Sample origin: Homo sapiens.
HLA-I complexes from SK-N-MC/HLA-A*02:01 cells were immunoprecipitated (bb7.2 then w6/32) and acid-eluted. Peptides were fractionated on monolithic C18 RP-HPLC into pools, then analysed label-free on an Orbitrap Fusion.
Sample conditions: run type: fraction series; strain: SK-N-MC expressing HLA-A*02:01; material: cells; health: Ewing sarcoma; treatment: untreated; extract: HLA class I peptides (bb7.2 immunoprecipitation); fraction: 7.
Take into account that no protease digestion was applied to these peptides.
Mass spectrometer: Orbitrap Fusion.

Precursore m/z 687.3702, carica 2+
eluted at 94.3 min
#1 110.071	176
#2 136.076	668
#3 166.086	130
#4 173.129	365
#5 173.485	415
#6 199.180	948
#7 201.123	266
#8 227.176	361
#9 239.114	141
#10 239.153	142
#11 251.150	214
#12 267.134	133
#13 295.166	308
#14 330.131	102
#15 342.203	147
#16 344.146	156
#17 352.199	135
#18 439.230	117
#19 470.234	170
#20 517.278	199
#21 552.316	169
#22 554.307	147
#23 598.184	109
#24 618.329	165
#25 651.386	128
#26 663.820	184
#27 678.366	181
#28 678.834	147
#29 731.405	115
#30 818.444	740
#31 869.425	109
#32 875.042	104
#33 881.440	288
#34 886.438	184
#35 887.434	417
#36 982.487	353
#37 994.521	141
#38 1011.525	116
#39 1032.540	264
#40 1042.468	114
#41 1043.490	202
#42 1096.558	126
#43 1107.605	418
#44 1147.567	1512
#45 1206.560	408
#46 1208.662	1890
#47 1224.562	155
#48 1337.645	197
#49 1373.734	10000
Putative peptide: ILDDVSLTHLTF (99%)
PTMs: none
Calculated monoisotopic mass: 1372.7238 Da
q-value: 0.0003
Neutral mass: 1372.726 Da
Explained peaks:
| m/z | ion |
|---|---|
| 110.071 | immonium H |
| 166.086 | y1 |
| 199.180 | a2 |
| 227.176 | b2 |
| 267.134 | y2 |
| 330.131 | int(DDV) |
| 342.203 | b3 |
| 344.146 | int(LDD) |
| 352.199 | int(LTH) |
| 439.230 | int(SLTH) |
| 517.278 | y4 |
| 554.307 | b10^2+ |
| 618.329 | y5 |
| 678.366 | precursor-H2O^2+ |
| 731.405 | y6 |
| 818.444 | y7 |
| 994.521 | b9 |
| 1032.540 | y9 |
| 1107.605 | b10 |
| 1147.567 | y10 |
| 1208.662 | b11 |
| 1373.734 | precursor |